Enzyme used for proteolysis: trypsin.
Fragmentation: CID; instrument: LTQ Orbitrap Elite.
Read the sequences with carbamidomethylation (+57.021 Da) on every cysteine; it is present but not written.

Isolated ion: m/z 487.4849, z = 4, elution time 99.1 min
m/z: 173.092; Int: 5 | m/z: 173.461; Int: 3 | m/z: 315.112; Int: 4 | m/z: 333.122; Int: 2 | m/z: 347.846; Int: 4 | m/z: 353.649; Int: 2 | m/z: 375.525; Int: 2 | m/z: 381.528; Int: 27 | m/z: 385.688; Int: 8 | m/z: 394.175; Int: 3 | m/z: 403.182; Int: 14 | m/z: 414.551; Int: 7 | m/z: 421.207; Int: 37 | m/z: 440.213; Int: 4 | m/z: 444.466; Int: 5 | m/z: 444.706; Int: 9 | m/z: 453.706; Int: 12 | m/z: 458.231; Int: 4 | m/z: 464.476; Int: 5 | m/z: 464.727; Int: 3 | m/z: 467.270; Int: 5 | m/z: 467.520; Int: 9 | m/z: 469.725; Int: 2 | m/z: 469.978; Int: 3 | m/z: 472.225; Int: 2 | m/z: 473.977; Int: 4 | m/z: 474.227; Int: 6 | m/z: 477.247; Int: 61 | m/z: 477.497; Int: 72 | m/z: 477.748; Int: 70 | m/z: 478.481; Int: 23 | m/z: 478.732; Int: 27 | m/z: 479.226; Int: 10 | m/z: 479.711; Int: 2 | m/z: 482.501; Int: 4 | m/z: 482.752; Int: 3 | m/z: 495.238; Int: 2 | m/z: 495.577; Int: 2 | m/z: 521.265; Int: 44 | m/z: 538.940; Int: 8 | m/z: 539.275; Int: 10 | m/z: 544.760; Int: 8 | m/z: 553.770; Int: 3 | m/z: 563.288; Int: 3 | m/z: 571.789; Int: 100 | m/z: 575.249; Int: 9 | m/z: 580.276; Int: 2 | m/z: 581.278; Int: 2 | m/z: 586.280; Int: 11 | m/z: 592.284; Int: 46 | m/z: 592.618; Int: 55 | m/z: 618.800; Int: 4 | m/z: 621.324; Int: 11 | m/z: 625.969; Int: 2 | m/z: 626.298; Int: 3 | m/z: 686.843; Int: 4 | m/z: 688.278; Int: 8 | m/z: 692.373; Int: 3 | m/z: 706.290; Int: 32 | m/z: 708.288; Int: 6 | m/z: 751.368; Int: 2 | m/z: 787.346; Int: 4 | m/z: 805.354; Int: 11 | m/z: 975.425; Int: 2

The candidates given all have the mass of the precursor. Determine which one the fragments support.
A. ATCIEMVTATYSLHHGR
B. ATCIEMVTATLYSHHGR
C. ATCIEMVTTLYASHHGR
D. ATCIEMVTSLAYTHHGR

Answer: D
Matched b and y ions by option: 17 for A, 17 for B, 17 for C and 20 for D.

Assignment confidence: 99%
Fragment annotation:
173.092 → b2
315.112 → b3-H2O
333.122 → b3
347.846 → y9+++
381.528 → y10+++
385.688 → y6++
414.551 → y11+++
421.207 → y7++
444.466 → y15++++
458.231 → y12+++
469.725 → y16++++
469.978 → y16++++ iso1
477.748 → y8++
521.265 → y9++
538.940 → y14+++
539.275 → y14+++ iso1
571.789 → y10++
575.249 → b5
592.284 → y15+++
592.618 → y15+++ iso1
621.324 → y11++
625.969 → y16+++
626.298 → y16+++ iso1
686.843 → y12++
688.278 → b6-H2O
706.290 → b6
751.368 → y13++
787.346 → b7-H2O
805.354 → b7
975.425 → b9-H2O